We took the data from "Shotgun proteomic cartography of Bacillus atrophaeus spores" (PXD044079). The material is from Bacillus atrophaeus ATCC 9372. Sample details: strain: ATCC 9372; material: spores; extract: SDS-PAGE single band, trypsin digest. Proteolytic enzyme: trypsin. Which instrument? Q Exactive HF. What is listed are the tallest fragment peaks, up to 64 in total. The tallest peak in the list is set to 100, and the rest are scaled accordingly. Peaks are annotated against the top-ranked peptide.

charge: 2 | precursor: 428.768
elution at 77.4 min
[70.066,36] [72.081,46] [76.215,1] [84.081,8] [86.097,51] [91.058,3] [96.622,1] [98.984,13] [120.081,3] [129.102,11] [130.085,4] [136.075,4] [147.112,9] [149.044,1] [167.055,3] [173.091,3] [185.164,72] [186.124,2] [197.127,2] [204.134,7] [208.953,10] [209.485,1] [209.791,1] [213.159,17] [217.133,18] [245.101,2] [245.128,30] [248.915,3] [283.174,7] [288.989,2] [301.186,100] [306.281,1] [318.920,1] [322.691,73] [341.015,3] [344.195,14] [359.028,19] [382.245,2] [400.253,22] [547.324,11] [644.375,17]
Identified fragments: [(147.112, "y1"), (204.134, "y2"), (301.186, "y3"), (400.253, "y4"), (547.324, "y5"), (644.375, "y6"), (322.691, "y6 2+"), (213.159, "b2"), (129.102, "y1-H2O"), (130.085, "y1-NH3"), (186.124, "y2-H2O"), (283.174, "y3-H2O"), (382.245, "y4-H2O"), (185.164, "a2"), (197.127, "internal-VP"), (217.133, "internal-PF-CO"), (245.128, "internal-PF"), (344.195, "internal-PFV"), (70.066, "imm. P"), (72.081, "imm. V"), (84.081, "imm. K-NH3"), (86.097, "imm. L/I"), (120.081, "imm. F")]
Best hit: VLPFVPGK
Estimated confidence: secure, 99%
Competing matches: none
Chemical formula: C43H69N9O9; Calculated mass: 855.5218 Da; Matched intensity: 89%; Cleavages seen: 6 of 7; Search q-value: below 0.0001; Species: Bacillus atrophaeus; Observed mass: 855.521 Da; Residues whose order the peaks leave open: V1-L2